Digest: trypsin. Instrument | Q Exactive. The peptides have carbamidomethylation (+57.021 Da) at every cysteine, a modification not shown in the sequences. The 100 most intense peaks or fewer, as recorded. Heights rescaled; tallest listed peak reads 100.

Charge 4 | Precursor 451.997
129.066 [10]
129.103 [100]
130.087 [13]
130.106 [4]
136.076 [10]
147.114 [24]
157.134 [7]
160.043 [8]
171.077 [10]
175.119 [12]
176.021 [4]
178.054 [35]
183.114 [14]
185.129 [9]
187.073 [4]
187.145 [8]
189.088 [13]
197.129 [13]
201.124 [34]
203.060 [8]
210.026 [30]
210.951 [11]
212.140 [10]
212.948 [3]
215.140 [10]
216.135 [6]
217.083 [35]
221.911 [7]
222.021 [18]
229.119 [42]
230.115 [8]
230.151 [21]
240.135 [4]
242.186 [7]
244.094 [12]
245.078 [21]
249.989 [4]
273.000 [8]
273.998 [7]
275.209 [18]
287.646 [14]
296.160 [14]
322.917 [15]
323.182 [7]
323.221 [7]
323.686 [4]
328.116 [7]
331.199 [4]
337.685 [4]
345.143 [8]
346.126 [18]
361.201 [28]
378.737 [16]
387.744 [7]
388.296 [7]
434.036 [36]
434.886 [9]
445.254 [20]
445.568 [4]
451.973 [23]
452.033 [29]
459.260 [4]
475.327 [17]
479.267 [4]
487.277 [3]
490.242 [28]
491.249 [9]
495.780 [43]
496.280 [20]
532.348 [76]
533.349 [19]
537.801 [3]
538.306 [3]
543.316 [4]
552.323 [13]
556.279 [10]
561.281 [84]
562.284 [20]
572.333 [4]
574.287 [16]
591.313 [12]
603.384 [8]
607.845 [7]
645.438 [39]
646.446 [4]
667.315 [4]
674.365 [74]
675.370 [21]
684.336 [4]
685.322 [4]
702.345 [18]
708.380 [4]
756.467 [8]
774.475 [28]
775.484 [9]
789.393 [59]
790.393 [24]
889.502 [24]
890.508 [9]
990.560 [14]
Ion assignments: y1 = 147.11, y2 = 275.21, y3 = 388.30, y4 = 475.33, y5 = 532.35, y6 = 645.44, y6²⁺ = 323.22, y7 = 774.48, y7²⁺ = 387.74, y8 = 889.50, y8²⁺ = 445.25, y9 = 990.56, y9²⁺ = 495.78, y10²⁺ = 552.32, b2 = 230.15, b3 = 331.20, b4 = 459.26, b5 = 574.29, b5²⁺ = 287.65, b6 = 702.35, y1-H2O = 129.10, y1-NH3 = 130.09, y7-H2O = 756.47, y7-H2O²⁺ = 378.74, y10-H2O²⁺ = 543.32, y11-NH3²⁺ = 607.85, b2-H2O = 212.14, b5-H2O = 556.28, b6-H2O = 684.34, b6-NH3 = 685.32, internal TDE-H2O = 328.12, internal TQD = 345.14, internal TDE = 346.13, y1-H2O isotope = 130.11, y9²⁺ isotope = 496.28, y5 isotope = 533.35, y6 isotope = 646.45, y7 isotope = 775.48, y8 isotope = 890.51
Top hit: TKTQDQLTDELGSLKK 99%
Modified residues: none
Elemental formula: C76H133N21O29
Calculated monoisotopic mass: 1803.9578 Da
Matched intensity: 41%
Cleavages seen: 14 of 15
Neutral mass: 1803.959 Da